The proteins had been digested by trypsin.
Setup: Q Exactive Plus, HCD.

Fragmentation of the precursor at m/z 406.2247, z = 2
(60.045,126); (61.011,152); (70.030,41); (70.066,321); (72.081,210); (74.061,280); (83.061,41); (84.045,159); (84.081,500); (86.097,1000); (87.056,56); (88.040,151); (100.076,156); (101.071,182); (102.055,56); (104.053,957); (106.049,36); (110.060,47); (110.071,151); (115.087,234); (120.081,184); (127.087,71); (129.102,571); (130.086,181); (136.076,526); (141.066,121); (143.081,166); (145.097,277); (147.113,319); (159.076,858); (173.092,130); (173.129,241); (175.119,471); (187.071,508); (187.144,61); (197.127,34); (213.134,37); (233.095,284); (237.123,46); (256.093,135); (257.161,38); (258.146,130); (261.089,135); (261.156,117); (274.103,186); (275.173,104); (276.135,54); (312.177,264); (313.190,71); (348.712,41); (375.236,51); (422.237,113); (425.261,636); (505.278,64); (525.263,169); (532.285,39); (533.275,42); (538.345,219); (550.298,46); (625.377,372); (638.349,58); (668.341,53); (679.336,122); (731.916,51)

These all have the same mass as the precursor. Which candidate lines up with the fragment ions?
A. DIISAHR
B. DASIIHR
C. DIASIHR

Selected: B, DASIIHR. The counts of b and y ions that match are 3 for A, 9 for B and 4 for C.

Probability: 0.99
Interpreted peaks: imm L/I = 86.097 | a2 = 159.076 | y3 = 425.261 | b2 = 187.071 | y1 = 175.119 | y5 = 625.377 | y2 = 312.177 | y4 = 538.345 | b3 = 274.103 | a1 = 88.040 | imm H = 110.071 | b3-H2O = 256.093 | imm S = 60.045 | y5^2 = 313.190 | y6^2 = 348.712